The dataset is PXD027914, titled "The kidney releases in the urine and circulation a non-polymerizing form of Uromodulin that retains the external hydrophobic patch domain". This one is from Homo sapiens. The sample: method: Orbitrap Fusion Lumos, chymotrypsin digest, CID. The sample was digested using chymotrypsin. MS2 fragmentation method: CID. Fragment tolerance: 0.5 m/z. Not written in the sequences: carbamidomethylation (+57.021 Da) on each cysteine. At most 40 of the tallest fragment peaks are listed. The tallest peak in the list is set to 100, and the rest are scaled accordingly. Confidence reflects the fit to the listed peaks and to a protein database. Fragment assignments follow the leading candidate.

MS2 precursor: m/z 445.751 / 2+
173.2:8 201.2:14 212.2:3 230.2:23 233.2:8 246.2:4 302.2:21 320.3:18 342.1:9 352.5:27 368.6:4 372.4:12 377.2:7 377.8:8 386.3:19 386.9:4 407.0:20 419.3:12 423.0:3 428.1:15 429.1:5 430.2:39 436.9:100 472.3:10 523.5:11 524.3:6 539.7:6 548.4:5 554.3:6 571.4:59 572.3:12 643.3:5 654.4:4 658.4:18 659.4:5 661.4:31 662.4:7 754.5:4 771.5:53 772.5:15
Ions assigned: 233.2 [y2], 320.3 [y3], 419.3 [y4], 661.4 [y6], 230.2 [b2], 472.3 [b4], 571.4 [b5], 658.4 [b6], 771.5 [b7], 302.2 [y3-H2O], 643.3 [y6-H2O], 212.2 [b2-H2O], 554.3 [b5-NH3], 754.5 [b7-NH3], 386.3 [b7++ or y7-H2O++], 436.9 [parent-H2O++], 572.3 [b5 iso1], 659.4 [b6 iso1], 662.4 [y6 iso1]
Best hit: TKNQVSLT (prob. 0.99)
Monoisotopic mass: 889.4869 Da
Share of listed intensity explained: 65%
Backbone bonds with an ion: 5 of 7
Cleavage: one end was not made by the enzyme